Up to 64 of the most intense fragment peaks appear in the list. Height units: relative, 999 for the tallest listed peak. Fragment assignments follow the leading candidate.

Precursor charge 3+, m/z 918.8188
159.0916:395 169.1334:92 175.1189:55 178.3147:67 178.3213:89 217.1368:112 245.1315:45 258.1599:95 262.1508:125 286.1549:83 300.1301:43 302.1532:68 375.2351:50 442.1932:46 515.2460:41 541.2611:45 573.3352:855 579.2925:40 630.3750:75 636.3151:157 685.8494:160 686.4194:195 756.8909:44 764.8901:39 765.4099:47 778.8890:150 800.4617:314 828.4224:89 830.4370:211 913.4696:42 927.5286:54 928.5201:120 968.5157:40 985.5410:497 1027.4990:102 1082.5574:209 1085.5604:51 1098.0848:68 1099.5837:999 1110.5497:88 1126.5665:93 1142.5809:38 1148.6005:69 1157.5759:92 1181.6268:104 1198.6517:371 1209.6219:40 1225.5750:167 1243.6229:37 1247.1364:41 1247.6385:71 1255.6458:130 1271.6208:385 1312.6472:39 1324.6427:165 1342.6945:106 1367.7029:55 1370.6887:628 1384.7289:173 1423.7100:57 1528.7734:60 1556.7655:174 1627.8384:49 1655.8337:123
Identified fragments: y1+ = 175.1189 | y2+ = 262.1508 | y3+ = 375.2351 | y5+ = 573.3352 | y6+ = 686.4194 | y7+ = 800.4617 | y8+ = 928.5201 | y9+ = 985.5410 | y10+ = 1099.5837 | y11+ = 1198.6517 | y12+ = 1384.7289 | y23++ = 1255.6458 | b2+ = 245.1315 | b3+ = 302.1532 | b7+ = 830.4370 | b10+ = 1085.5604 | b11+ = 1142.5809 | b12+ = 1271.6208 | b12++ = 636.3151 | b13+ = 1370.6887 | b13++ = 685.8494 | b14+ = 1556.7655 | b14++ = 778.8890 | b15+ = 1655.8337 | b15++ = 828.4224 | b23++ = 1247.1364 | y9-NH3+ = 968.5157 | y10-NH3+ = 1082.5574 | y11-NH3+ = 1181.6268 | y12-NH3+ = 1367.7029 | y24-NH3++ = 1312.6472 | a2+ = 217.1368 | a12+ = 1243.6229 | a13+ = 1342.6945 | a14+ = 1528.7734 | a15+ = 1627.8384 | int(VW-CO) = 258.1599 | int(VW) = 286.1549 | int(NGQ) = 300.1301 | int(PSAGE) = 442.1932 | int(PSAGEV) = 541.2611 | imm(W) = 159.0916 | b23++ isotope = 1247.6385
Leading candidate: LMGMQLRPSAGEVWVNGQNLPTLSR - 90%
Formula: C119H196N36O35S2
Theoretical neutral mass: 2753.4105 Da
Explained intensity: 83%
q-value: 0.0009
Neutral mass: 2753.435 Da

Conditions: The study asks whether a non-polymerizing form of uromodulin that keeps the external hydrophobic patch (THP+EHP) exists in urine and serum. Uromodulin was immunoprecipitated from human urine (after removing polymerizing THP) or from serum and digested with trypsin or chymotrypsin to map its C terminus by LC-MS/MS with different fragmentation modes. Sample details: organism: Homo sapiens; method: Orbitrap Fusion Lumos, trypsin digest, EThcD. Protein digestion was performed with trypsin. The fragmentation method was HCD.